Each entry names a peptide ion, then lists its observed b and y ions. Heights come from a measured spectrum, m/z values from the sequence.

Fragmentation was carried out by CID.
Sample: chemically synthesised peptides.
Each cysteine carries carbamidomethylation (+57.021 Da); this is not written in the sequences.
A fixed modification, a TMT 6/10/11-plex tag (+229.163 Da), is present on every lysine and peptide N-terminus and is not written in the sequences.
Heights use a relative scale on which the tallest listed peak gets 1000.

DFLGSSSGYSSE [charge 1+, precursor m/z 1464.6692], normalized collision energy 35
492.266|250 = b2
605.350|420 = b3
662.371|320 = b4
749.403|340 = b5
836.435|260 = b6
860.327|20 = y9
923.467|270 = b7
973.411|30 = y10
980.489|530 = b8
1120.479|50 = y11
1143.552|1000 = b9
1230.584|540 = b10
1317.616|270 = b11

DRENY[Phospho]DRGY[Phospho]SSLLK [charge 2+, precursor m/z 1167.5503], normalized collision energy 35
345.197|60 = b1
376.276|220 = y1
489.360|90 = y2
501.298|100 = b2
602.444|50 = y3
616.834|30 = y8^2
629.774|20 = b7^2
630.341|90 = b3
658.285|10 = b8^2
689.476|100 = y4
744.384|70 = b4
776.508|20 = y5
795.862|110 = y10^2
823.316|40 = b10^2
852.883|120 = y11^2
866.832|20 = b11^2
917.405|20 = y12^2
923.374|70 = b12^2
979.916|110 = b13^2
987.413|90 = b5
995.455|1000 = y13^2
1019.538|80 = y6
1076.559|160 = y7
1102.440|630 = b6
1232.660|550 = y8
1258.542|70 = b7
1347.687|30 = y9
1558.593|60 = b9
1590.717|40 = y10
1645.625|20 = b10
1704.760|130 = y11
1732.657|10 = b11
1845.741|50 = b12
1958.825|150 = b13
1989.903|140 = y13

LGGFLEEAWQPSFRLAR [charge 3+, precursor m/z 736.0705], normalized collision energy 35
246.156|23 = y2
258.174|23 = y4^2
331.708|23 = y5^2
343.254|216 = b1
359.240|80 = y3
375.224|23 = y6^2
400.276|68 = b2
423.751|170 = y7^2
457.297|114 = b3
487.780|45 = y8^2
515.341|91 = y4
580.820|80 = y9^2
604.366|273 = b4
616.338|1000 = y10^2
662.410|57 = y5
680.859|534 = y11^2
717.450|693 = b5
745.381|11 = y12^2
749.442|23 = y6
801.923|57 = y13^2
846.494|636 = y7
875.457|45 = y14^2
903.968|68 = y15^2
924.486|125 = b14^2
932.479|636 = y16^2
974.553|80 = y8
975.535|477 = b7
981.028|114 = b15^2
1016.546|750 = b16^2
1046.572|511 = b8
1160.632|23 = y9
1231.669|45 = y10
1232.651|102 = b9
1360.712|91 = y11

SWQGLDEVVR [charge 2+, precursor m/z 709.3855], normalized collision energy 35
274.187|10 = y2
317.202|100 = b1
373.256|160 = y3
502.298|880 = y4
503.282|260 = b2
617.325|50 = y5
631.340|180 = b3
688.362|120 = b4
730.409|30 = y6
787.431|200 = y7
801.446|160 = b5
915.489|110 = y8
916.473|1000 = b6
1045.515|310 = b7
1101.569|150 = y9
1144.584|190 = b8
1243.652|180 = b9

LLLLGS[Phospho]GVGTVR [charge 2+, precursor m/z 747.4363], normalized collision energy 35
274.187|30 = y2
343.254|300 = b1
375.235|50 = y3
432.257|250 = y4
456.338|340 = b2
463.229|20 = y9^2
519.771|20 = y10^2
531.325|50 = y5
569.422|510 = b3
576.313|40 = y11^2
588.346|1000 = y6
682.506|560 = b4
739.528|300 = b5
755.345|20 = y7
812.366|90 = y8
906.526|10 = b6
925.450|160 = y9
963.548|30 = b7
1038.534|120 = y10
1062.616|220 = b8
1119.638|50 = b9
1151.618|130 = y11
1220.685|20 = b10
1319.754|40 = b11

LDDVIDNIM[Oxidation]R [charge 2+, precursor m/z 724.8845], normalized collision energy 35
343.254|60 = b1
458.281|240 = b2
549.281|420 = y4
573.308|550 = b3
664.308|30 = y5
672.377|120 = b4
777.392|30 = y6
785.461|100 = b5
876.461|290 = y7
900.488|1000 = b6
991.488|130 = y8
1014.531|90 = b7
1106.515|40 = y9
1127.615|80 = b8
1274.650|40 = b9

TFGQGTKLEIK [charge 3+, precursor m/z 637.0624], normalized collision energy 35
188.642|20 = y1^2
331.218|240 = b1
376.276|450 = y1
478.286|160 = b2
489.360|710 = y2
535.308|120 = b3
544.876|230 = y5^2
589.850|820 = b7^2
595.400|100 = y6^2
618.402|340 = y3
623.910|380 = y7^2
646.392|270 = b8^2
663.366|170 = b4
687.940|130 = y8^2
710.914|1000 = b9^2
716.450|450 = y9^2
720.388|80 = b5
731.486|360 = y4
767.456|350 = b10^2
789.985|650 = y10^2
821.435|90 = b6
1088.744|20 = y5
1178.693|10 = b7
1246.813|30 = y7
1420.820|30 = b9
1578.962|10 = y10

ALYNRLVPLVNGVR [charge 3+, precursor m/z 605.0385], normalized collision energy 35
175.119|58 = y1
272.664|23 = y5^2
301.207|93 = b1
329.206|23 = y6^2
331.209|47 = y3
377.732|128 = y7^2
414.291|174 = b2
424.253|430 = b5^2
427.266|23 = y8^2
445.252|47 = y4
480.795|163 = b6^2
483.808|23 = y9^2
530.329|384 = b7^2
544.320|105 = y5
561.859|81 = y10^2
577.355|337 = b3
578.856|186 = b8^2
618.880|35 = y11^2
635.398|291 = b9^2
657.404|151 = y6
684.932|337 = b10^2
691.398|116 = b4
700.412|93 = y12^2
741.953|337 = b11^2
754.457|1000 = y7
756.954|256 = y13^2
770.464|826 = b12^2
819.998|500 = b13^2
853.525|163 = y8
960.583|12 = b6
966.609|209 = y9
1059.651|47 = b7

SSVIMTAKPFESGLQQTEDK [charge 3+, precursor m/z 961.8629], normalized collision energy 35
317.202|60 = b1
376.276|540 = y1
404.234|120 = b2
491.303|110 = y2
503.303|270 = b3
616.387|310 = b4
617.827|110 = y9^2
620.345|100 = y3
638.889|1000 = b8^2
687.415|40 = b9^2
721.393|200 = y4
747.427|280 = b5
760.949|150 = b10^2
804.409|130 = y12^2
825.470|540 = b11^2
848.475|160 = b6
849.452|200 = y5
868.987|200 = b12^2
897.497|330 = b13^2
919.512|190 = b7
977.510|90 = y6
983.038|160 = y13^2
1018.557|360 = y14^2
1069.081|240 = y15^2
1082.098|230 = b16^2
1090.594|70 = y7
1132.622|90 = b17^2
1134.601|310 = y16^2
1147.616|160 = y8
1191.143|310 = y17^2
1197.143|140 = b18^2
1234.648|310 = y9
1240.677|80 = y18^2
1254.656|770 = b19^2
1276.770|280 = b8
1284.193|150 = y19^2
1363.690|630 = y10
1510.759|20 = y11
1520.891|20 = b10
1607.811|370 = y12
1649.934|20 = b11
1736.966|10 = b12
1907.071|20 = b14

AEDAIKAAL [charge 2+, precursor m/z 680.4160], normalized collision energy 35
301.207|60 = b1
430.250|120 = b2
530.316|50 = y8^2
543.832|530 = b6^2
545.277|800 = b3
579.350|640 = b7^2
614.869|1000 = b8^2
616.314|120 = b4
631.434|140 = y4
729.398|120 = b5
744.518|70 = y5
815.555|640 = y6
930.582|160 = y7
1059.625|80 = y8

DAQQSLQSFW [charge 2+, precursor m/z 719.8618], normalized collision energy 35
345.197|71 = b1
352.166|357 = y2
439.198|357 = y3
544.293|786 = b3
567.256|500 = y4
672.351|357 = b4
680.340|143 = y5
759.383|214 = b5
767.372|143 = y6
872.468|1000 = b6
895.431|71 = y7
1000.526|1000 = b7
1087.558|571 = b8
1234.627|143 = b9

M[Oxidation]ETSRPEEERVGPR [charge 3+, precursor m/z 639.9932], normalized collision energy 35
538.766|43 = b7^2
584.363|43 = y5
603.287|87 = b8^2
607.296|87 = b3
612.826|1000 = y10^2
706.866|43 = y12^2

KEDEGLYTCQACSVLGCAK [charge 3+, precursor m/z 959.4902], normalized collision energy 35
358.739|42 = b2^2
376.276|354 = y1
416.252|208 = b3^2
447.313|125 = y2
480.774|42 = b4^2
509.284|42 = b5^2
565.827|62 = b6^2
587.428|21 = b1
597.812|62 = y9^2
607.344|208 = y3
647.358|83 = b7^2
661.842|62 = y10^2
664.365|708 = y4
697.882|125 = b8^2
716.471|42 = b2
741.857|62 = y11^2
777.449|688 = y5
777.897|229 = b9^2
792.381|62 = y12^2
831.498|188 = b3
841.927|354 = b10^2
873.912|146 = y13^2
876.517|375 = y6
877.445|667 = b11^2
930.454|188 = y14^2
1000.977|375 = b13^2
1017.562|146 = b5
1050.511|500 = b14^2
1081.000|21 = y17^2
1107.053|1000 = b15^2
1123.580|271 = y8
1130.646|62 = b6
1135.563|354 = b16^2
1145.521|125 = y18^2
1194.617|125 = y9
1215.579|250 = b17^2
1251.097|292 = b18^2
1293.709|188 = b7
1322.676|62 = y10
1394.757|62 = b8
1482.706|42 = y11
1583.754|21 = y12
1753.883|21 = b11
1916.923|42 = y15

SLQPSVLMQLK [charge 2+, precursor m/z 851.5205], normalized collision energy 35
317.202|150 = b1
376.276|140 = y1
430.286|210 = b2
431.275|40 = y5^2
489.360|120 = y2
558.345|620 = b3
617.418|110 = y3
655.398|20 = b4
742.430|70 = b5
748.459|190 = y4
841.498|70 = b6
861.543|140 = y5
954.582|130 = b7
960.611|50 = y6
1047.643|60 = y7
1085.623|80 = b8
1144.696|1000 = y8
1213.681|100 = b9
1272.755|110 = y9
1326.765|70 = b10
1385.839|60 = y10